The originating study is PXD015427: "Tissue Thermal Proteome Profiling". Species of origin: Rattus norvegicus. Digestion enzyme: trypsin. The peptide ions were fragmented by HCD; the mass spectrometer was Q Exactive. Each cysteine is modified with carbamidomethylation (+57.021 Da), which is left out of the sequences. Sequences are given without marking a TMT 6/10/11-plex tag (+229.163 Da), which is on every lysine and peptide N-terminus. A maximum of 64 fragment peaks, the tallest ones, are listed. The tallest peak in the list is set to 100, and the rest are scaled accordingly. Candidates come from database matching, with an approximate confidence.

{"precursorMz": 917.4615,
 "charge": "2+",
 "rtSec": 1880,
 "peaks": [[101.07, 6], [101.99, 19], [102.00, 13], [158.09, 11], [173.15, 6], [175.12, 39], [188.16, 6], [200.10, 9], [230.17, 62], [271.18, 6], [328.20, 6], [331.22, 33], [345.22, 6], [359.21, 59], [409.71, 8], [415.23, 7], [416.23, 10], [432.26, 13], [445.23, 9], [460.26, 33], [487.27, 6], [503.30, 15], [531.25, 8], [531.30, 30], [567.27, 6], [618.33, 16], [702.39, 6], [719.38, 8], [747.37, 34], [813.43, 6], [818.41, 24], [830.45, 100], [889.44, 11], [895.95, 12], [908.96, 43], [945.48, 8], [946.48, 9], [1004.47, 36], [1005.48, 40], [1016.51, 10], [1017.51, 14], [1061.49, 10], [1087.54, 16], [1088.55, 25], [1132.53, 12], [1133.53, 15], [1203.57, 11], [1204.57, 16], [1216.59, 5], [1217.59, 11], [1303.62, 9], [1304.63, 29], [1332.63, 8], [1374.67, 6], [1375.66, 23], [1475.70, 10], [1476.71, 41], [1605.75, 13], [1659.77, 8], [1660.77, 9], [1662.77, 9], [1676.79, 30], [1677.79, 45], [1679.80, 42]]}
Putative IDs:
#1 ETASEAADGAAQASGLR, probability 99%
Modified residues: only the fixed ones | Elemental formula: C71[13C]4H125N22[15N]O30 | Monoisotopic mass: 1832.9067 Da | Error: +0.9 ppm | Intensity explained: 63% | Bonds covered: 14 of 16 | From protein: Nucleoprotein TPR (Tpr, A0A8L2UNA6) | Location: 21-37
Annotated peaks: 830.45: y9+, 230.17: cleaved tag, 359.21: b1+, 908.96: parent-NH3++, 1005.48: b8+ 13C, 175.12: y1+, 1004.47: b8+, 747.37: b5+, 331.22: a1+, 460.26: b2+, 531.30: b3+, 818.41: b6+, 1087.54: y12+, 618.33: b4+, 1133.53: b10+ 13C, 503.30: y5+, 1132.53: b10+, 889.44: b7+, 158.09: y1-NH3+, 1203.57: b11+, 1475.70: y16+, 1061.49: b9+, 1016.51: y11+, 1303.62: y14+, 200.10: int. AQ, 719.38: a5+, 945.48: y10+, 415.23: y4-NH3+, 1374.67: y15+, 271.18: y2-NH3+, 813.43: y9-NH3+, 328.20: y3-NH3+, 702.39: y7+, 345.22: y3+, 101.07: imm. Q, 1216.59: y13+